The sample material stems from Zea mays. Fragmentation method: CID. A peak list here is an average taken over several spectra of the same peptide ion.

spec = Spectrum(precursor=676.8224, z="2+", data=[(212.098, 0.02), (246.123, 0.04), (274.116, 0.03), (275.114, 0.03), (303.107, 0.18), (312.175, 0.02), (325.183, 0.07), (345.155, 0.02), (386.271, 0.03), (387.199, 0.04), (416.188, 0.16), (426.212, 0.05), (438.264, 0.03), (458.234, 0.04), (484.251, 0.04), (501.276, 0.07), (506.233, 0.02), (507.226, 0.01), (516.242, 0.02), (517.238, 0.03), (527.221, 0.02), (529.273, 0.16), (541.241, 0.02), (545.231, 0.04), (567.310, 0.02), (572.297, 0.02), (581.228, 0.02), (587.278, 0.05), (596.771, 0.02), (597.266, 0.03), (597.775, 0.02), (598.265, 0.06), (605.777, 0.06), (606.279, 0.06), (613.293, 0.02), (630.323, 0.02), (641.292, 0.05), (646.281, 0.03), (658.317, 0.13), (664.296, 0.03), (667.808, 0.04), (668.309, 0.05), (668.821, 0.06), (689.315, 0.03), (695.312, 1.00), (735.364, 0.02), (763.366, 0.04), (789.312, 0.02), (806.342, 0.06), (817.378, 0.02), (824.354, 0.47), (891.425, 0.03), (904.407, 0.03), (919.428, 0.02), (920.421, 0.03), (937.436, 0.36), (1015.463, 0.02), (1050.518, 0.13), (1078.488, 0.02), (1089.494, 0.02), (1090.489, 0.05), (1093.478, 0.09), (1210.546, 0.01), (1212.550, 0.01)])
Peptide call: AAC[Carbamidomethyl]LLEPGDNHR
Confidence in the match: 99%
Mods: carbamidomethylation on C3 | Chemical formula: C55H89N19O19S | Calculated mass: 1351.6303 Da | Intensity explained: 80% | Bonds covered: 10 of 11
Assigned peaks:
y2 312.175
y3 426.212
y4 541.241
y5 598.265
y6 695.312
y7 824.354
y8 937.436
y9 1050.518
y10 1210.546
y10++ 605.777
y11++ 641.292
b3 303.107
b4 416.188
b5 529.273
b6 658.317
y5-NH3 581.228
y7-H2O 806.342
y8-H2O 919.428
y10-H2O++ 596.771
y10-NH3++ 597.266
a3 275.114
a5 501.276
a6 630.323
p-H2O++ 667.808
int(C[Carbamidomethyl]L-CO) 246.123
int(C[Carbamidomethyl]L) 274.116
int(AC[Carbamidomethyl]L) 345.155
int(C[Carbamidomethyl]LL) 387.199
int(AC[Carbamidomethyl]LL) 458.234
int(C[Carbamidomethyl]LLE) 516.242
y10-NH3++ isotope 597.775
y10++ isotope 606.279
p-H2O++ isotope 668.309
p-H2O++ 2nd isotope 668.821